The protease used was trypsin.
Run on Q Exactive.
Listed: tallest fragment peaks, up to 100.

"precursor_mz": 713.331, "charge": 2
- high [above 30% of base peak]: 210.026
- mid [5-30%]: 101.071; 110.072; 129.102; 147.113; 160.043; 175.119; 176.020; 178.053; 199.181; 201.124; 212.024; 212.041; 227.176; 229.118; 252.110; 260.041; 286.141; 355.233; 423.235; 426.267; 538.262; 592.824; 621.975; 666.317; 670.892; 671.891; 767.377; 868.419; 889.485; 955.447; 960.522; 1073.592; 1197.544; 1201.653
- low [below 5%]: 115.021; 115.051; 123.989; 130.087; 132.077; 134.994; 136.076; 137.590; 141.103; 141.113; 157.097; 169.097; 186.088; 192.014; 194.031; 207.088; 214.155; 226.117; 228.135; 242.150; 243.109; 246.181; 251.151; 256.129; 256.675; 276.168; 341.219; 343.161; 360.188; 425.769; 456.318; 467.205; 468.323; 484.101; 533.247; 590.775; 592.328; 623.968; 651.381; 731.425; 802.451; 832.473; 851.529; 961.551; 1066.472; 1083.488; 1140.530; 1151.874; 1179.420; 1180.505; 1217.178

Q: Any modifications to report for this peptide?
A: Modifications to report: none.

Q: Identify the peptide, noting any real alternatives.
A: DLGGQSTTQDFTR
Confidence: 99%

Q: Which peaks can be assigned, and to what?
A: 201.124 a2; 955.447 y8; 868.419 y7; 101.071 imm. Q; 1197.544 y11; 229.118 b2; 175.119 y1; 767.377 y6; 423.235 y3; 666.317 y5; 286.141 b3; 538.262 y4; 243.109 int(GGQ); 276.168 y2; 1140.530 y10; 1066.472 y9-NH3; 228.135 int(LGG); 343.161 b4; 533.247 y9-H2O^2+